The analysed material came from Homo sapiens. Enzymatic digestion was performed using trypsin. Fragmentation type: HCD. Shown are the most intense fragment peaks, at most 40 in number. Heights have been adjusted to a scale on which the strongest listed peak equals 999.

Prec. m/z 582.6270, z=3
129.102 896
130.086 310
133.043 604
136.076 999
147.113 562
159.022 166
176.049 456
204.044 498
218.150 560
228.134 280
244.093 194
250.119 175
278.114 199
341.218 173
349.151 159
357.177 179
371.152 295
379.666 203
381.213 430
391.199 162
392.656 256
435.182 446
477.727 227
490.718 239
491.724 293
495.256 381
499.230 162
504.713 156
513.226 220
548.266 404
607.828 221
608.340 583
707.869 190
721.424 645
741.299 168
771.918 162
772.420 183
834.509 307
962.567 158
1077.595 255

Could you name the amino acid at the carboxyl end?
K = lysine.

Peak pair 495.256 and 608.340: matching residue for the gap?
Subtraction gives 113.084, which matches the residue mass of leucine or isoleucine (L/I) (113.084).

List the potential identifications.
[Carbamyl]-C[Carbamidomethyl]KAEHDQLLLNYAK
ID confidence: 99%

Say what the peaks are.
y1: 147.113
y2: 218.150
y3: 381.213
y4: 495.256
y5: 608.340
y6: 721.424
y7: 834.509
y8: 962.567
y9: 1077.595
y10++: 607.828
y12++: 707.869
y13++: 771.918
b1: 204.044
b6++: 392.656
b8++: 513.226
y1-H2O: 129.102
y1-NH3: 130.086
b8-NH3++: 504.713
a1: 176.049
int LN: 228.134
int DQ: 244.093
int NY-CO: 250.119
int NY: 278.114
int LLN: 341.218
int NYA: 349.151
int DQL: 357.177
int LNY: 391.199
imm(C(cam)): 133.043
imm(Y): 136.076
y13++ isotope: 772.420

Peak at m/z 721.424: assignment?
For m/z 721.424, the assignment is y6: the last 6 residues (LLNYAK), charge 1+.

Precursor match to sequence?
The error is +1.4 ppm relative to the theoretical m/z of 582.6262.